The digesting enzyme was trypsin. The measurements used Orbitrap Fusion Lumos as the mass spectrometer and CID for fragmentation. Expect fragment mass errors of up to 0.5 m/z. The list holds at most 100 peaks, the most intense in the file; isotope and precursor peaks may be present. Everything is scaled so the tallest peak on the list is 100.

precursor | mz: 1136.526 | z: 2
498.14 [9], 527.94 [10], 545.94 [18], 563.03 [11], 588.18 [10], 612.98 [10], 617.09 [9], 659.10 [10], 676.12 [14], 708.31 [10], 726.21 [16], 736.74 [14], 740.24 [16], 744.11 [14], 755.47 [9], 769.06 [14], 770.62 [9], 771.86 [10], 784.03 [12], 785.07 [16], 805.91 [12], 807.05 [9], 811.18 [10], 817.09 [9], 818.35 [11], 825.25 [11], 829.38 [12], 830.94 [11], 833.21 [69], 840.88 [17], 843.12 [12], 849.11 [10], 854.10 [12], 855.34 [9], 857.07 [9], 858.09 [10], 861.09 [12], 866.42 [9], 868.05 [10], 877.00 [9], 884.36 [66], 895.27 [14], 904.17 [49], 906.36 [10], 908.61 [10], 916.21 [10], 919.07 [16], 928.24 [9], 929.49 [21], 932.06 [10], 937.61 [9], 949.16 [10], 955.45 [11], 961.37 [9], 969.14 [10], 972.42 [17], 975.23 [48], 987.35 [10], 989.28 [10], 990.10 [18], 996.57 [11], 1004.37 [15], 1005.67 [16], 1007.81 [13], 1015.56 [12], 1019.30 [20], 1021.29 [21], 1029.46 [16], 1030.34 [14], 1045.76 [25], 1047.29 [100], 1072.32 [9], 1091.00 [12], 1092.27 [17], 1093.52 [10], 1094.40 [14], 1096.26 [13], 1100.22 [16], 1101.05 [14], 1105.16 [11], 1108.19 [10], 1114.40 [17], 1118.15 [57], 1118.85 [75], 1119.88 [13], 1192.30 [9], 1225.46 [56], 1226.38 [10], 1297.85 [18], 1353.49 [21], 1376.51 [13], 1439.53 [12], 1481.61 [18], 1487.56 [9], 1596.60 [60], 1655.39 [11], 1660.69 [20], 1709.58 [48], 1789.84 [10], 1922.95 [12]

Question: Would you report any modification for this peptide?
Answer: Modified: yes (N-ethylmaleimide on C16).

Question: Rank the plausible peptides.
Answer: SYVNVIDQQSYAASEC(nem)LEK - 99%

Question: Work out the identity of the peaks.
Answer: b5 at 563.03 | y4 at 617.09 | b6-NH3 at 659.10 | b6 at 676.12 | y6 at 833.21 | y7 at 904.17 | y8 at 975.23 | b9-H2O at 1029.46 | b9 at 1047.29 | y10 at 1225.46 | y10 iso1 at 1226.38 | y11 at 1353.49 | b13 at 1439.53 | y12 at 1481.61 | y13 at 1596.60 | y14 at 1709.58 | y16 at 1922.95

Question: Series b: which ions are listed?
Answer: b5, b6, b9 and b13.